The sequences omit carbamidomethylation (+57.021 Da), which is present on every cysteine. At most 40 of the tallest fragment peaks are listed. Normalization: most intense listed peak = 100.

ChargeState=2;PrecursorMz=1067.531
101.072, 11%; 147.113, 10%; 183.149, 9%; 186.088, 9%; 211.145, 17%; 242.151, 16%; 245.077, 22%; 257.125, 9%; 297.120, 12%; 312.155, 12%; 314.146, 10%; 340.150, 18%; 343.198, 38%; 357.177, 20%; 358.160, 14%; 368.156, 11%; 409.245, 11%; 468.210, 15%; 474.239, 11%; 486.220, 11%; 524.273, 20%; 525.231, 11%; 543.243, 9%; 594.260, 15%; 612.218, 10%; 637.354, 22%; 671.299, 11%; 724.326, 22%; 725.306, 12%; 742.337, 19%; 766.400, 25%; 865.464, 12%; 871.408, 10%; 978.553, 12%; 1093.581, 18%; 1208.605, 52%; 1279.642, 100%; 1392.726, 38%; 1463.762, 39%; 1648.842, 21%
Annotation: Q immonium 101.072, y1 147.113, internal-QG 186.088, internal-LQ 242.151, b2 245.077, internal-GQA 257.125, internal-QGQ 314.146, b3-H2O 340.150, internal-DLQ 357.177, b3 358.160, y3 409.245, b4-H2O 468.210, b4 486.220, y4 524.273, b5-H2O 525.231, b5 543.243, y5 637.354, b6 671.299, b7-H2O 724.326, b7-NH3 725.306, b7 742.337, y6 766.400, y7 865.464, y8 978.553, y9 1093.581, y10 1208.605, y11 1279.642, y12 1392.726, y13 1463.762, y15 1648.842
Suggested sequence: EDLQGQAIAN(deam)DIVELDYVK
Confidence: 99%
Lower-ranked matches: none
Formula: C93H148N22O35
Theoretical neutral mass: 2133.0477 Da
Cleavages seen: 16 of 18
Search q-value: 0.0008

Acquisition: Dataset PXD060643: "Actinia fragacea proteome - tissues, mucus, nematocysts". The biological source of the sample is Actinia fragacea. Sample conditions: extract: SDT buffer protein extract, trypsin digest. Cleavage enzyme: trypsin. Mass spectrometer: Q Exactive HF. Fragmentation method: HCD.